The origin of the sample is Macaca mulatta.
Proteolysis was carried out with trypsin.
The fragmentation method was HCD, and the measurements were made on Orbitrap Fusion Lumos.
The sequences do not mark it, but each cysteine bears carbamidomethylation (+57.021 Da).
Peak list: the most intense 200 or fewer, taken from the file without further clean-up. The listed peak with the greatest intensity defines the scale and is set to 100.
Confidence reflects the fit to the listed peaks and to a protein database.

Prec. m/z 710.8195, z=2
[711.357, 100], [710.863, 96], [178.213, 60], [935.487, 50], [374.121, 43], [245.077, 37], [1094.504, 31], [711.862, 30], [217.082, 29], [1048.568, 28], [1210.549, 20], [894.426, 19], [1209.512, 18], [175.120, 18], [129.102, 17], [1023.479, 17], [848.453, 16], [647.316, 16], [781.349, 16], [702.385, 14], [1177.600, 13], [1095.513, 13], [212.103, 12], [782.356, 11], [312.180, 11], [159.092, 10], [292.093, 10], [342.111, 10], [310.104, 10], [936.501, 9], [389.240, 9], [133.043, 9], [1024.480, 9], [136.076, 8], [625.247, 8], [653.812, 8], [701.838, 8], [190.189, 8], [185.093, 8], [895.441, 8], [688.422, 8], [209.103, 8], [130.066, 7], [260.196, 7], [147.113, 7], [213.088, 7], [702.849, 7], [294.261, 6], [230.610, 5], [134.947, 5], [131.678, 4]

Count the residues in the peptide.
The peptide has 11 residues.

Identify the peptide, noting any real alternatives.
NPDAEIRPWCY
Probability correct: 99%

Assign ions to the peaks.
1094.504 y8+
894.426 y6+
1209.512 y9+
1023.479 y7+
781.349 y5+
1095.513 y8+ 13C
212.103 b2+
782.356 y5+ 13C
159.092 imm W
342.111 y2+
310.104 b3-NH3+
133.043 imm C(cam)
1024.480 y7+ 13C
136.076 imm Y
625.247 y4+

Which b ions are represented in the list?
b2.

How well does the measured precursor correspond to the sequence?
The calculated value is m/z 710.8193, and the resulting error is +0.2 ppm.

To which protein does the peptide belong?
Apolipoprotein(a) (LPA, P14417), residues 557 to 567 (not unique: other genes encoding it, 1).